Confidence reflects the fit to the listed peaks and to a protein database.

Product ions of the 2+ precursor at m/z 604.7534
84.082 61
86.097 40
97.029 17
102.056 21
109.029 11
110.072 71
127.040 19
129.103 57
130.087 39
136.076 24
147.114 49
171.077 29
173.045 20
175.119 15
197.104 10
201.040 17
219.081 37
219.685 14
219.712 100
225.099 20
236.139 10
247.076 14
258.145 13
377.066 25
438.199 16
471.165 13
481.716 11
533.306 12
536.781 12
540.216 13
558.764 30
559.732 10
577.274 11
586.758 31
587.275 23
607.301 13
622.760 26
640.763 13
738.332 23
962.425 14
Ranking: {"DMSHMTETEK": "99%"}
Chemical formula: C47H77N13O20S2 | Error: +6.1 ppm | Explained intensity: 45% | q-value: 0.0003 | Protein's organism: Plasmodium falciparum | Neutral mass: 1207.492 Da | Order not shown by the fragments: D1-M2, T6-E9
Matched peaks:
84.082 61 imm. K-NH3
86.097 40 n/a
97.029 17 n/a
102.056 21 imm. E
109.029 11 n/a
110.072 71 imm. H
127.040 19 n/a
129.103 57 y1-H2O
130.087 39 y1-NH3
136.076 24 n/a
147.114 49 y1
171.077 29 n/a
173.045 20 n/a
175.119 15 n/a
197.104 10 n/a
201.040 17 n/a
219.081 37 a2
219.685 14 n/a
219.712 100 n/a
225.099 20 n/a
236.139 10 n/a
247.076 14 b2
258.145 13 y2-H2O
377.066 25 n/a
438.199 16 y7++
471.165 13 b4
481.716 11 y8++
533.306 12 n/a
536.781 12 n/a
540.216 13 n/a
558.764 30 n/a
559.732 10 n/a
577.274 11 n/a
586.758 31 n/a
587.275 23 n/a
607.301 13 y5
622.760 26 n/a
640.763 13 n/a
738.332 23 y6
962.425 14 y8

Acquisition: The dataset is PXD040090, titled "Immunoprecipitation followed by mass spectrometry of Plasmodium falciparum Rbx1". Species of origin: Plasmodium falciparum 3D7. Protein cleavage by trypsin. Recorded with HCD fragmentation (instrument: Q Exactive HF).